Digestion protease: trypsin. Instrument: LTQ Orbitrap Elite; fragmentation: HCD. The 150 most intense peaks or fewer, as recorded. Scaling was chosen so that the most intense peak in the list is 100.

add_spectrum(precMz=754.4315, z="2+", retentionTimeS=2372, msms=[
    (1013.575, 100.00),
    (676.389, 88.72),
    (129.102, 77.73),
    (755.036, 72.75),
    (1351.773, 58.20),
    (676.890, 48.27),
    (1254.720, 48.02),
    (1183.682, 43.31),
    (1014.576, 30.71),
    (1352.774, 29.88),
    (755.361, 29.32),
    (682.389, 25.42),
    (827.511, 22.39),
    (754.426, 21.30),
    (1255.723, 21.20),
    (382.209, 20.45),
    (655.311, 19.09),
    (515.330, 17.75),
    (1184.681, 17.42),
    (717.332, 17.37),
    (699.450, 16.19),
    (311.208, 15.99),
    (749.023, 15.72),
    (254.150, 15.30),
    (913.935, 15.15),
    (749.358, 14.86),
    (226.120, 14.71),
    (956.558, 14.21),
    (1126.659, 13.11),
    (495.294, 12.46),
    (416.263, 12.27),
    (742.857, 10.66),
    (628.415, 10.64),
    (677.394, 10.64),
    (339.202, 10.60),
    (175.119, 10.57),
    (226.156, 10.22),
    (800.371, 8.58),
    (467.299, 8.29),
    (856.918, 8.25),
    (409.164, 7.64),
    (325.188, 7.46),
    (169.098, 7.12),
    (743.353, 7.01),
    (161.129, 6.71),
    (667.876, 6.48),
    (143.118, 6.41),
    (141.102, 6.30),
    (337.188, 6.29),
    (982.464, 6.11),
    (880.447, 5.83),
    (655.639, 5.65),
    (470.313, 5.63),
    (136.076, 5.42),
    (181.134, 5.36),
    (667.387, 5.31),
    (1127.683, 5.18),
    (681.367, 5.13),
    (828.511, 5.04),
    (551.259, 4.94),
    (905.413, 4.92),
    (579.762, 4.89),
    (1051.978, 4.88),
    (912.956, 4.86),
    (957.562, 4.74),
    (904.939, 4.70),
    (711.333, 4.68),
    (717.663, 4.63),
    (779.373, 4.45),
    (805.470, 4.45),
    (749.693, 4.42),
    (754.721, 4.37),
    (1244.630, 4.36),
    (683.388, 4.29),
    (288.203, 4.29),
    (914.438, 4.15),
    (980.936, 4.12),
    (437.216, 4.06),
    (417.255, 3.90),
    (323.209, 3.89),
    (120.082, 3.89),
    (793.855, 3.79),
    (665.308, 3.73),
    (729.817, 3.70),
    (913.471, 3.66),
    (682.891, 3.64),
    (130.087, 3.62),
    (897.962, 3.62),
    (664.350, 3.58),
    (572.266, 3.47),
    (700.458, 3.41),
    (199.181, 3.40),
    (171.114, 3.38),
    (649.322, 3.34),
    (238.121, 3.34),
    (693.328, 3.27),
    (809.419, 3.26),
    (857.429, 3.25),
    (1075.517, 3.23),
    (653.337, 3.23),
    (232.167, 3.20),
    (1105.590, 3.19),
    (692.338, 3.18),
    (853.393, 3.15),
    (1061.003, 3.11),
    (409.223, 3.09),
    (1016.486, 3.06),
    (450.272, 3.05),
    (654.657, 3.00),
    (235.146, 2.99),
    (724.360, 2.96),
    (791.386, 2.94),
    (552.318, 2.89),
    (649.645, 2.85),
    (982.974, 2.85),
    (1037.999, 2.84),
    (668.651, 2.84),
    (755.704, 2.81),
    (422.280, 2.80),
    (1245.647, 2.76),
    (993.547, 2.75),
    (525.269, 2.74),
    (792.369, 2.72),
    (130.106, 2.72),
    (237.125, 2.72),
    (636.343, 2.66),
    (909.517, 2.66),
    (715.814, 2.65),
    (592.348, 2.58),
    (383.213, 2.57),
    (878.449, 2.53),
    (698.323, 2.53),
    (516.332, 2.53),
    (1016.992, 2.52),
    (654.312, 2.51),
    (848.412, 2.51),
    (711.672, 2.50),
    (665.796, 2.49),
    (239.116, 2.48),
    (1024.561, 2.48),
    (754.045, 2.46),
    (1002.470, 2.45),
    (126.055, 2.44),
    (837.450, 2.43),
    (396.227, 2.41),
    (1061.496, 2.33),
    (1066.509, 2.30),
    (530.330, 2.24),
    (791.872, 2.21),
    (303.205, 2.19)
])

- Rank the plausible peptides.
  [Carbamidomethyl]-VPAGIGEQAIVQIR
Confidence: fairly confident, 85%
Lower-ranked matches: other (doubtful, 15%)

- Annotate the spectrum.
  y1 175.119, y2 288.203, y3 416.263, y4 515.330, y5 628.415, y6 699.450, y7 827.511, y8 956.558, y9 1013.575, y10 1126.659, y11 1183.682, y11 2+ 592.348, y12 1254.720, y13 1351.773, y13 2+ 676.389, b2 254.150, b3 325.188, b4 382.209, b5 495.294, b6 552.318, b8 809.419, b9 880.447, b10 993.547, y13-H2O 2+ 667.387, y13-NH3 2+ 667.876, a1 129.102, a2 226.156, a5 467.299, int(PA-CO) 141.102, int(GI-CO) 143.118, int(PA) 169.098, int(GI) 171.114, int(PAG) 226.120, int(PAGI) 339.202, int(PAGIG) 396.227, int(PAGIGE) 525.269, a1 iso1 130.106, b4 iso1 383.213, y4 iso1 516.332, y13 2+ iso1 676.890, y13 2+ iso2 677.394, y6 iso1 700.458, y7 iso1 828.511, y8 iso1 957.562, y9 iso1 1014.576, y11 iso1 1184.681, y12 iso1 1255.723, y13 iso1 1352.774

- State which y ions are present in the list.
  y1, y2, y3, y4, y5, y6, y7, y8, y9, y10, y11, y12 and y13.

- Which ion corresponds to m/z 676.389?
  Peak at m/z 676.389, assigned y13 2+: the last 13 residues (PAGIGEQAIVQIR), charge 2+.

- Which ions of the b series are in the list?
  b2, b3, b4, b5, b6, b8, b9 and b10.

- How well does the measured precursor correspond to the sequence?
  The calculated value is m/z 754.4332, and the resulting error is -2.2 ppm.